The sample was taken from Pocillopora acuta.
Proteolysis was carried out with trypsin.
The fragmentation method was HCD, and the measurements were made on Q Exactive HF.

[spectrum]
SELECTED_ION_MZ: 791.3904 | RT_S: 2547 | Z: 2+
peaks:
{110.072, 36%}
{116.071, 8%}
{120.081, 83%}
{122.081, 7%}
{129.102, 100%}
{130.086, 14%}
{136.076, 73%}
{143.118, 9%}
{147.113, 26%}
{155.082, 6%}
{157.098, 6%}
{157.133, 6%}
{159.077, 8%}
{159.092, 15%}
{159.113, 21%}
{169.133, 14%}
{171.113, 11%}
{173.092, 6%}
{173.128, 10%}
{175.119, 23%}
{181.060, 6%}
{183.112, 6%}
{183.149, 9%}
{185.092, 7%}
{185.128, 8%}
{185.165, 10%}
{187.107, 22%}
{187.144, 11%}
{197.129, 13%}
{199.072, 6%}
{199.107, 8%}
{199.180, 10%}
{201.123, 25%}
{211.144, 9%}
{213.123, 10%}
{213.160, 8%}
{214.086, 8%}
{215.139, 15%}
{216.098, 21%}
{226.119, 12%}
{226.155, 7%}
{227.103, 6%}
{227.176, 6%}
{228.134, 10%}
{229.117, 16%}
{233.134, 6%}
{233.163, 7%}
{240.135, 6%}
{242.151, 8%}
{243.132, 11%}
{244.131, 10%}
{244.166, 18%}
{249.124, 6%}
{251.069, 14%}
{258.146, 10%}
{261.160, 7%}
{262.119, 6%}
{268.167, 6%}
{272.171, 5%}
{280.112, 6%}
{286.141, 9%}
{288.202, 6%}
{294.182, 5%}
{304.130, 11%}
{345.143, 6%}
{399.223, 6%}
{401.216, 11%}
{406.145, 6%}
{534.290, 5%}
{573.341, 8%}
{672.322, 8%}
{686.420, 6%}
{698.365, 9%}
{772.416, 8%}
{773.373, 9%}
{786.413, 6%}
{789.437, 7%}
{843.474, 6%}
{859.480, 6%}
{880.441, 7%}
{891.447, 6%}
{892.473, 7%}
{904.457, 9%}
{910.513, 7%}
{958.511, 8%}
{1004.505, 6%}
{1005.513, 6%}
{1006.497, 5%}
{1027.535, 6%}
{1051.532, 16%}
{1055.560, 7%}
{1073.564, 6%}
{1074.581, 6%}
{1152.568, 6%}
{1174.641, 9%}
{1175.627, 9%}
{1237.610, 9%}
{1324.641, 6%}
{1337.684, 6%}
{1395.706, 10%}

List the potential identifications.
SVASWFDEEGTLLK
How sure: very high, 99%

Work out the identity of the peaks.
120.081 = imm. F, 129.102 = y1-H2O+, 130.086 = y1-NH3+, 147.113 = y1+, 159.092 = imm. W, 159.113 = a2+, 187.107 = b2+, 240.135 = b3-H2O+, 258.146 = b3+, 772.416 = y7-NH3+, 789.437 = y7+, 904.457 = y8+, 1051.532 = y9+, 1237.610 = y10+, 1324.641 = y11+